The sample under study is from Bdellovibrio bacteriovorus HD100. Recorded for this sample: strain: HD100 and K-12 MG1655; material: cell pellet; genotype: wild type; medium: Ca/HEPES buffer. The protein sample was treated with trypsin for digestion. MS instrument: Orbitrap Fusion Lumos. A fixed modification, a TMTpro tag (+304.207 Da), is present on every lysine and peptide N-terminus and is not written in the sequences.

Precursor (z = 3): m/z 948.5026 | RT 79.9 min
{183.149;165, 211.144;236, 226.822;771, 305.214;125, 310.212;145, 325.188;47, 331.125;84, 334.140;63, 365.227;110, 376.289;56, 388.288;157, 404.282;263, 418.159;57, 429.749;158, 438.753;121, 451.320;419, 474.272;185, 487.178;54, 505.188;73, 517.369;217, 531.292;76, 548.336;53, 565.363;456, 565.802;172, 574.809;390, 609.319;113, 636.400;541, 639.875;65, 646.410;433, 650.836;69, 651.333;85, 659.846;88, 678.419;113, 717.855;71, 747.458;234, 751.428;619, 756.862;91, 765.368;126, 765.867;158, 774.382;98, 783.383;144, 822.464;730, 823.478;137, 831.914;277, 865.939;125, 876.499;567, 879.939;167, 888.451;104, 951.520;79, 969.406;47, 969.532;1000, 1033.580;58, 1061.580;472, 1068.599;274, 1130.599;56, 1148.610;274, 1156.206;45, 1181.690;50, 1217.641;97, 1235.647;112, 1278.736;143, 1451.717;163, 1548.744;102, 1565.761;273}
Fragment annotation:
ion	m/z
y1 +K	451.320
y2 +N	565.363
y3 +A	636.400
y4 +D	751.428
y5 +A	822.464
y6 +F	969.532
y7 +V	1068.599
y8 +L	1181.690
y9 +P	1278.736
y9++	639.875
b1 +V	404.282
b2 +L	517.369
b3 +E	646.410
b4 +T	747.458
b5 +E	876.499
b7 +AN	1061.580
b8 +S	1148.610
b9 +S	1235.647
b11 +TD	1451.717
b12 +N	1565.761
y2-NH3	548.336
y6-H2O	951.520
b8-H2O	1130.599
b9-H2O	1217.641
b12-NH3	1548.744
a1	376.289
a7	1033.580
internal PL-CO	183.149
internal PL	211.144
internal PLV	310.212
internal NPL	325.188
internal TDN	331.125
internal FAD	334.140
internal STDN	418.159
whole tag	305.214
Possible peptides:
1. VLETEANSSTDNPLVFADANK (confident)
Modified residues: only the fixed ones
Chemical formula: C111[13C]14H201N27[15N]4O43
Cleavages seen: 18 of 20
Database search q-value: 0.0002
Protein's organism: Bdellovibrio bacteriovorus
Residues the ladder does not order: A6-N7, T10-D11